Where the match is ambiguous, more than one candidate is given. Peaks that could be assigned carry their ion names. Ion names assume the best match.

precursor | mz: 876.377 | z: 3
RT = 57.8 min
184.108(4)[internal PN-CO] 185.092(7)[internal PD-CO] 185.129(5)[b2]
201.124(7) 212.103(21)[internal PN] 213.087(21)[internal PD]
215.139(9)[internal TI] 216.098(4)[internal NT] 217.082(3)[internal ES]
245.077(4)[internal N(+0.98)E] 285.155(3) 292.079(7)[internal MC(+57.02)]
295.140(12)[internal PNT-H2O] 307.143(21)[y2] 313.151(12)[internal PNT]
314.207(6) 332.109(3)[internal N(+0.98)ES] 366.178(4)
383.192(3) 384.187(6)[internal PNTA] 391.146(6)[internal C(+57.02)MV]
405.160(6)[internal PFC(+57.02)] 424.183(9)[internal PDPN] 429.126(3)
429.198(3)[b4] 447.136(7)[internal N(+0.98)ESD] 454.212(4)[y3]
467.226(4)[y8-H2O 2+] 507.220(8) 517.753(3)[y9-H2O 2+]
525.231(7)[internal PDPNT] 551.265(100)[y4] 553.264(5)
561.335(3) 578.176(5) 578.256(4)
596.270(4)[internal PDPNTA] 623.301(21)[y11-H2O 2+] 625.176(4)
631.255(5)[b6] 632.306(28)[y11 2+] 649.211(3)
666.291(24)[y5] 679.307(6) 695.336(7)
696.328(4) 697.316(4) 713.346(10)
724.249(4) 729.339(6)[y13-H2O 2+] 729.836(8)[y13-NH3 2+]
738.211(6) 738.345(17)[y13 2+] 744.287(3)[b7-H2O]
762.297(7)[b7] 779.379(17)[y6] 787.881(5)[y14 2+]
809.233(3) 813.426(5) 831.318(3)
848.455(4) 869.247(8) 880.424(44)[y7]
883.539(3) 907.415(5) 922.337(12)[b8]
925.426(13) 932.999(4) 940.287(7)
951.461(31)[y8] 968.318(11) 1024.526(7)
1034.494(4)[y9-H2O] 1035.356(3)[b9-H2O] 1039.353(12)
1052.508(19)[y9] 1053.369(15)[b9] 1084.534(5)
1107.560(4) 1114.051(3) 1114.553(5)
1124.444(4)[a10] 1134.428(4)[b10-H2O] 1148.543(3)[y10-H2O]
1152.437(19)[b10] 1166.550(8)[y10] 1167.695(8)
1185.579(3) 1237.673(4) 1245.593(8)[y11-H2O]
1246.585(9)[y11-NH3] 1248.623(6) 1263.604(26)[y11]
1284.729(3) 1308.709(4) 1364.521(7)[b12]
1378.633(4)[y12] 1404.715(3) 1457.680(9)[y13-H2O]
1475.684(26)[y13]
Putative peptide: AIN(+0.98)ESDMC(+57.02)MVPDPNTATIDPFC(+57.02)K
Chance of being right: 0.95
Chemical formula: C109H171N27O40S4; Explained intensity: 75%; Protein's organism: Synechocystis sp.; Measured neutral mass: 2626.109 Da

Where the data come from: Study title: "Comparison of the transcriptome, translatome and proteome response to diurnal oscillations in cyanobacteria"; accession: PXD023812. The sample originates from Synechocystis sp. PCC 6803 substr. GT-I. The sample: strain: PCC 6803 substrain GT-I; material: cells; medium: BG-11; setting: turbidostat photobioreactor, artificial day-night light regime, 7% CO2. Proteolysis: trypsin. Spectra were acquired by HCD fragmentation; the instrument was Q Exactive HF.